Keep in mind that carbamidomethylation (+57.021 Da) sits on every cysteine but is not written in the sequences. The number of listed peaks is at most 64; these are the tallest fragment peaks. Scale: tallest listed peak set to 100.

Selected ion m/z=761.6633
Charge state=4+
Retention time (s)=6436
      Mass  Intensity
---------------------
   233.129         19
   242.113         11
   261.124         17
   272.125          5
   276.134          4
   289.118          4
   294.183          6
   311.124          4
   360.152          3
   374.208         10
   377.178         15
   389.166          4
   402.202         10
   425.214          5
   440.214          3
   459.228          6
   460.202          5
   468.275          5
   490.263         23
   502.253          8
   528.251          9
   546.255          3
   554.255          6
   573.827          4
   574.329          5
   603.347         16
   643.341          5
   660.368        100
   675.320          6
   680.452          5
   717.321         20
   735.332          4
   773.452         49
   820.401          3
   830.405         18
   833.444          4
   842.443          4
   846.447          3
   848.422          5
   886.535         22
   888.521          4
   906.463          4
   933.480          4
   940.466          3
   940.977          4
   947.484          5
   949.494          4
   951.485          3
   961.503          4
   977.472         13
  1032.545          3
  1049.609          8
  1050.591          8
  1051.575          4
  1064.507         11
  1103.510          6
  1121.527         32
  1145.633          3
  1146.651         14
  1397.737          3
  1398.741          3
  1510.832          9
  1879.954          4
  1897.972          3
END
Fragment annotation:
ion	m/z
y3	377.178
y4	490.263
y5	603.347
y6	660.368
y7	773.452
y8	886.535
y9	1049.609
y10	1146.651
y10²⁺	573.827
b4	389.166
b5	460.202
b7	735.332
b8	848.422
b9	947.484
b13	1397.737
b14	1510.832
b19	1897.972
b19²⁺	949.494
y3-NH3	360.152
y6-NH3	643.341
b3-H2O	242.113
b7-H2O	717.321
b8-H2O	830.405
b19-H2O	1879.954
b19-NH3²⁺	940.977
internal PY-CO	233.129
internal PY	261.124
internal AEA	272.125
internal FQ	276.134
internal PYL	374.208
y10²⁺+i	574.329
b13+i	1398.741
Best match: STAEAFQIVLSHLLGDAGSPYLIGLISDR
Probability correct: 99%
Intensity explained: 68%; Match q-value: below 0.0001; Source protein: Protein spinster homolog 1 (SPNS1, Q9H2V7); Location: 416-444; Protein's organism: Homo sapiens

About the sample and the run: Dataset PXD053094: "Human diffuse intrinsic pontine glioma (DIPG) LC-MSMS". The sample derives from Homo sapiens. Conditions of this sample: material: anti-Flag immunoprecipitate from whole-cell lysate; extract: Flag affinity pull-down, SDS-PAGE gel bands. Digestion enzyme: trypsin. These are HCD spectra acquired on Q Exactive HF.